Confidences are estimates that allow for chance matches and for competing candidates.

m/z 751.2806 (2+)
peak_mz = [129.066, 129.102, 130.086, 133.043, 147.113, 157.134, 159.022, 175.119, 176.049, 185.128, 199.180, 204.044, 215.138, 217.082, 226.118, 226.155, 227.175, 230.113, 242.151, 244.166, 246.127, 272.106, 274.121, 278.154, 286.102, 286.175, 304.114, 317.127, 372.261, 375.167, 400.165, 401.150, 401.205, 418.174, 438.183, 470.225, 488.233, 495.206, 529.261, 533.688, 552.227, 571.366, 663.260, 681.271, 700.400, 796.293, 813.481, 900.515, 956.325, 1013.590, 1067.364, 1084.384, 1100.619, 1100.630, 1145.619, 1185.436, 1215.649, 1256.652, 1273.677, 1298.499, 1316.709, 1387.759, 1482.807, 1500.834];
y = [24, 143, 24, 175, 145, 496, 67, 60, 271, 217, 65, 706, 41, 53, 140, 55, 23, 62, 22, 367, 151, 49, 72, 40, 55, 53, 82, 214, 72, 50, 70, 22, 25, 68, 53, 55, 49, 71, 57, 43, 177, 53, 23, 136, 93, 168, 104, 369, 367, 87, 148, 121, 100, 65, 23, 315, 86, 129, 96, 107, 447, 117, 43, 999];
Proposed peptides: {"[Carbamyl]-C[Carbamidomethyl]LTQC[Carbamidomethyl]DEGGC[Carbamidomethyl]MK": 0.90}
PTMs: carbamylation on the N-terminus, carbamidomethylation on C1, carbamidomethylation on C5 and carbamidomethylation on C10 | Formula: C55H92N18O23S4 | Calculated mass: 1500.5466 Da | Mass error: +0.1 ppm | Share of listed intensity explained: 39% | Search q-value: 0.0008 | Neutral mass: 1500.547 Da
Fragment annotation: y1 +K = 147.113, y2 +M = 278.154, y3 +C[Carbamidomethyl] = 438.183, y4 +G = 495.206, y5 +G = 552.227, y6 +E = 681.271, y7 +D = 796.293, y8 +C[Carbamidomethyl] = 956.325, y9 +Q = 1084.384, y10 +T = 1185.436, b1 +[Carbamyl]-C[Carbamidomethyl] = 204.044, b2 +L = 317.127, b3 +T = 418.174, y1-H2O = 129.102, y1-NH3 = 130.086, y6-H2O = 663.260, y9-NH3 = 1067.364, y9-H2O++ = 533.688, b3-H2O = 400.165, a1 = 176.049, imm C(cam) = 133.043

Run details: The specimen is from Nematostella vectensis. Cleaved with trypsin. The instrument used was Q Exactive. Where isotope peaks gave a fragment's charge, it was converted to its singly charged m/z.